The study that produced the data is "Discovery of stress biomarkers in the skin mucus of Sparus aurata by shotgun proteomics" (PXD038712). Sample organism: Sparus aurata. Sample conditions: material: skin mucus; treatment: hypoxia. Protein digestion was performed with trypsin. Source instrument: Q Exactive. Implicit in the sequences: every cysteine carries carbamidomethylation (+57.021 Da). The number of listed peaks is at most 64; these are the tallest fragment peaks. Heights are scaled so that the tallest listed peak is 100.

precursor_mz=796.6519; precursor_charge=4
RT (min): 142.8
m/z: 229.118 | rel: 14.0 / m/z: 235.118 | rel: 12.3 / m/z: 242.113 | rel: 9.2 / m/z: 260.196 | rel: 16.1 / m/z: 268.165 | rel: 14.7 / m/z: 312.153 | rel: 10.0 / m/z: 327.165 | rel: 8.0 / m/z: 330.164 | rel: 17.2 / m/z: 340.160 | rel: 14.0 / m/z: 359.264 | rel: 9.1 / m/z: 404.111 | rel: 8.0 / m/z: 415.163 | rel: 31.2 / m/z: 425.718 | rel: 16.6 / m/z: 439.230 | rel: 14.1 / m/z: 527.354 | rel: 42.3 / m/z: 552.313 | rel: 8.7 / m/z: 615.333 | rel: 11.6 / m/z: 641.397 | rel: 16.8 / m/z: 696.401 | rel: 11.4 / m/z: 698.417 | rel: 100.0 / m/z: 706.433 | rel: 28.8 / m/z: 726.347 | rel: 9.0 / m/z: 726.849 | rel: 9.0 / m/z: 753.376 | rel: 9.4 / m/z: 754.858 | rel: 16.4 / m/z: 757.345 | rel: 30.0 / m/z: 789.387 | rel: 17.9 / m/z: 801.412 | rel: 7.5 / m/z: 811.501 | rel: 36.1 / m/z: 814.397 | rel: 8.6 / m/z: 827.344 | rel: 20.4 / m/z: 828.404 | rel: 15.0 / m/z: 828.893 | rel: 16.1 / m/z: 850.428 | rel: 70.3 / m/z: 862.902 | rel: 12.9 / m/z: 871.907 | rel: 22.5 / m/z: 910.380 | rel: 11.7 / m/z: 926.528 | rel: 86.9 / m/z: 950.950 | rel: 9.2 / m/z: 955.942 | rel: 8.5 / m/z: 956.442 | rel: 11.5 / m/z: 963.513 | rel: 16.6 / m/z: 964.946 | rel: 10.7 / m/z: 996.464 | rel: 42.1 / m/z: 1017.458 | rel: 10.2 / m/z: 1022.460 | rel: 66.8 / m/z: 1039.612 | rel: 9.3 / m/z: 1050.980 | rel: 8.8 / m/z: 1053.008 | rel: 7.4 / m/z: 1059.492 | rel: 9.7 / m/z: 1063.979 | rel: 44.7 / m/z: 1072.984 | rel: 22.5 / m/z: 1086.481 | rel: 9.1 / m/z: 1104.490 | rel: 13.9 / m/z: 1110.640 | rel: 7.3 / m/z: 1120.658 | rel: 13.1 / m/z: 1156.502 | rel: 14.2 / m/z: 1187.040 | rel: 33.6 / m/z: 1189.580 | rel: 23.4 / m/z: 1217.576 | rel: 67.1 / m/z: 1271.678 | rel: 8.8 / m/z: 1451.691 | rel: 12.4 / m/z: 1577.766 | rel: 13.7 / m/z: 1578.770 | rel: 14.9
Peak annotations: y2 +LK (260.196), y3 +V (359.264), y5 +PA (527.354), y6 +N (641.397), y7 +G (698.417), y8 +L (811.501), y9 +D (926.528), y10 +L (1039.612), b6 (757.345), b8 +PY (1017.458), b9 +S (1104.490), b10 +L (1217.576), b12 +PH (1451.691), b12^2 (726.347), b13^2 +G (754.858), b15^2 +FS (871.907), b16^2 +W (964.946), b17^2 +D (1022.460), b18^2 +T (1072.984), b20^2 +LD (1187.040), b9-18 (1086.481), b15-18^2 (862.902), b16-18^2 (955.942), b16-17^2 (956.442), b18-18^2 (1063.979), a10 (1189.580), internal-LD (229.118), internal-PH (235.118), internal-PAV (268.165), internal-DTL-18 (312.153), internal-DTL (330.164), internal-GNPA (340.160), b12^2 13C (726.849)
Best hit: DNIREEPYSLPHGFSWDTLDLGNPAVLK (high, 99%)
Modifications: none
Chemical formula: C144H215N37O45
Error: +3.5 ppm
Share of listed intensity explained: 63%
Backbone bonds with an ion: 17 of 27
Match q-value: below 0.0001
From protein: Glycylpeptide N-tetradecanoyltransferase (NMT1, A0A671W3B6)
Organism: Sparus aurata
Residues whose order the peaks leave open: D1-E6, P7-Y8, P11-H12, F14-S15, P24-A25, L27-K28